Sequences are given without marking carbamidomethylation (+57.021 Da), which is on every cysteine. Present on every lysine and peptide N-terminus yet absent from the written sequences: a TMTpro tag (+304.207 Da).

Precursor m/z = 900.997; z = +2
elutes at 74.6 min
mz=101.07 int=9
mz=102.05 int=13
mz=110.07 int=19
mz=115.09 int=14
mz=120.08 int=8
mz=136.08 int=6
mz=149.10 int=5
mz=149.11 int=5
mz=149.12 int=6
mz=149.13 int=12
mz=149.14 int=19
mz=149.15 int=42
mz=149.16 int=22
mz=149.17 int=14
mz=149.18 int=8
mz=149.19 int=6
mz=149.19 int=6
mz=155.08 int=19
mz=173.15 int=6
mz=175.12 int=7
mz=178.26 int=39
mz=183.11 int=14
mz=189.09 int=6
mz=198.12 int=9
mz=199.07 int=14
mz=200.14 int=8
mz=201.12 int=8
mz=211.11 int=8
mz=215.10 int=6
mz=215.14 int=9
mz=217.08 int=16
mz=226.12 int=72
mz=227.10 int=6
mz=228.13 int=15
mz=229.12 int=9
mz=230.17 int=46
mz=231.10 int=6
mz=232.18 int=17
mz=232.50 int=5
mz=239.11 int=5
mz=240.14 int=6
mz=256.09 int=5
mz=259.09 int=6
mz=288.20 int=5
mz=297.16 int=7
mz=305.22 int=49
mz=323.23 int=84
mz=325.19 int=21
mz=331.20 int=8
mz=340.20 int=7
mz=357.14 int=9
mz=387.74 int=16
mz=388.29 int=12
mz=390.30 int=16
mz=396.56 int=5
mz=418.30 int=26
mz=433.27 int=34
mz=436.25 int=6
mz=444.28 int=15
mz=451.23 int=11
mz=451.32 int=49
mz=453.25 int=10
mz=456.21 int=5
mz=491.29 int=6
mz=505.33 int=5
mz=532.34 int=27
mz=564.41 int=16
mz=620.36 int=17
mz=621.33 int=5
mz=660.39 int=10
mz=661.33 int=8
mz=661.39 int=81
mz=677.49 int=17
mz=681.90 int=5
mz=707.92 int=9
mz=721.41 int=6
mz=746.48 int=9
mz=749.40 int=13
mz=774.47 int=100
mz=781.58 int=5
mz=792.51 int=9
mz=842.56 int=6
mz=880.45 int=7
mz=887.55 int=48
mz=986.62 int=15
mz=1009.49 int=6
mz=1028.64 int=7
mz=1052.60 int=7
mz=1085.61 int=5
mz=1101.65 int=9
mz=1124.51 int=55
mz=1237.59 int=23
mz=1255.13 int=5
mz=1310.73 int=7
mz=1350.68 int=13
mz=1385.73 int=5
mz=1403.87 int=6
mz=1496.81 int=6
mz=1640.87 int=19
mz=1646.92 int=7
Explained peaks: y1 +K = 451.32; y2 +I = 564.41; y3 +I = 677.49; y4 +D = 792.51; y6 +ME = 1052.60; b1 +I = 418.30; b2 +S = 505.33; b3 +D = 620.36; b4 +E = 749.40; b5 +M = 880.45; b6 +E = 1009.49; b7 +D = 1124.51; b8 +I = 1237.59; b9 +I = 1350.68; a1 = 390.30; a4 = 721.41; immonium E = 102.05; whole tag = 305.22
Suggested sequence: ISDEMEDIIK, high
Explained intensity: 22% | Backbone bonds with an ion: 9 of 9 | Protein: Gamma-glutamylcyclotransferase (Ggct, Q9D7X8) | Protein's organism: Mus musculus | Neutral mass: 1799.979 Da

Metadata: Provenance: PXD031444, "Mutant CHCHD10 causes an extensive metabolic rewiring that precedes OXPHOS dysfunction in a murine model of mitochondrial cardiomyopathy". Sample organism: Mus musculus. Experimental condition: material: heart. The sample was digested using trypsin. These are HCD spectra acquired on Orbitrap Fusion Lumos.